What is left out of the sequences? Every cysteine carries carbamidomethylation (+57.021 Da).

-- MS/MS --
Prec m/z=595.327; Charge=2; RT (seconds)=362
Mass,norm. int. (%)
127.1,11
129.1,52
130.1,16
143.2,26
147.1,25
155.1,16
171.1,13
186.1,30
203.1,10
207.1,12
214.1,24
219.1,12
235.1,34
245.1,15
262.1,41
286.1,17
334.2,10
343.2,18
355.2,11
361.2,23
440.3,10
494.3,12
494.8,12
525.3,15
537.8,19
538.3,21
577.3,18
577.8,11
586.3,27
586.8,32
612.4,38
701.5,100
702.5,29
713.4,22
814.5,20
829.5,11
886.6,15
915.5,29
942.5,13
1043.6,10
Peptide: DSTGKPLSASVK
Confidence: 0.99
Lower-ranked matches: none found
PTMs: none; Chemical formula: C50H88N14O19; Intensity explained: 39%; Bond coverage: 6 of 11; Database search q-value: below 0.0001; Protein match: Transcription initiation factor IIB (tfb, A9A3F1); Position in protein: 97-108; Protein's organism: Nitrosopumilus maritimus; Precursor neutral mass: 1188.639 Da
What each peak is: y(1)-H2O = 129.1, y(1) = 147.1, b(2) = 203.1, b(3)-H2O = 286.1, b(4)-H2O = 343.2, b(4) = 361.2, y(10)²⁺ = 494.3, y(11)²⁺ = 537.8, y(7) = 701.5, y(7) M+1 = 702.5, y(8) = 829.5, y(9) = 886.6, b(11) = 1043.6

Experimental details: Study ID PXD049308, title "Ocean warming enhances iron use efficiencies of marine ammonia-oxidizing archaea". Organism of origin: Nitrosopumilus maritimus SCM1. Sample details: strain: SCM1; material: whole cells; medium: trace metal clean medium with 1 mM ammonia. Protease for the digest: trypsin. Data were collected on Orbitrap Fusion. Expect fragment mass errors of up to 0.5 m/z.